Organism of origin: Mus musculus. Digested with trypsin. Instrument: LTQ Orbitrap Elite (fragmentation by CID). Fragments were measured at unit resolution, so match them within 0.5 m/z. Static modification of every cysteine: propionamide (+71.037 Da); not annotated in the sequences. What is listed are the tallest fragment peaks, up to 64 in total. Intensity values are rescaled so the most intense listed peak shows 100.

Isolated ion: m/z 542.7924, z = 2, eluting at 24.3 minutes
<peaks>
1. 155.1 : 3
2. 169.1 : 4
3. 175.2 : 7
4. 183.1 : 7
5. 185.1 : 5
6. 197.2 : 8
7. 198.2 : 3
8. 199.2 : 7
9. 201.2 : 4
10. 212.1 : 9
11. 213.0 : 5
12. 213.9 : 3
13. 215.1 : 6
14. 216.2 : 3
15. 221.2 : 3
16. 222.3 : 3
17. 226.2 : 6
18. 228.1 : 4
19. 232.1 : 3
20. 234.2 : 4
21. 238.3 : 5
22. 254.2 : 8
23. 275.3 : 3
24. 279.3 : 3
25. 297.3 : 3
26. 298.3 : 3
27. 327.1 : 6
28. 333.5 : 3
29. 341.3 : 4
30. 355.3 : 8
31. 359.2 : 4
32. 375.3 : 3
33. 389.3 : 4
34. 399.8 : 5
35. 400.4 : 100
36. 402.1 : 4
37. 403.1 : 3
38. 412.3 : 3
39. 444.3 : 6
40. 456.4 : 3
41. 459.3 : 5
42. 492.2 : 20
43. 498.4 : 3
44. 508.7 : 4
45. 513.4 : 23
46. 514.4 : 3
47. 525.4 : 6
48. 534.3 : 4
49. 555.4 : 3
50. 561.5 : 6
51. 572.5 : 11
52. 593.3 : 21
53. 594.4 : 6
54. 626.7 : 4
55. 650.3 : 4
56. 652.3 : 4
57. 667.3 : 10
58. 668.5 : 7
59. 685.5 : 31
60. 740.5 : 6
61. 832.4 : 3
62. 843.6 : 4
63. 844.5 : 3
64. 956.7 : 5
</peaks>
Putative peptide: DTQGGLIPAGR
Certainty: 99%
Elemental formula: C45H77N15O16
Calculated monoisotopic mass: 1083.5673 Da
Matched intensity: 44%
Bonds covered: 5 of 10
Observed mass: 1083.570 Da
Residues the ladder does not order: D1-Q3, P8-G10
Annotation: y1 175.2; y4 400.4; y5 513.4; y8 740.5; b5 459.3; b6 572.5; b7 685.5; b2-18 199.2; b6-17 555.4; b7-18 667.3; y5 M+1 514.4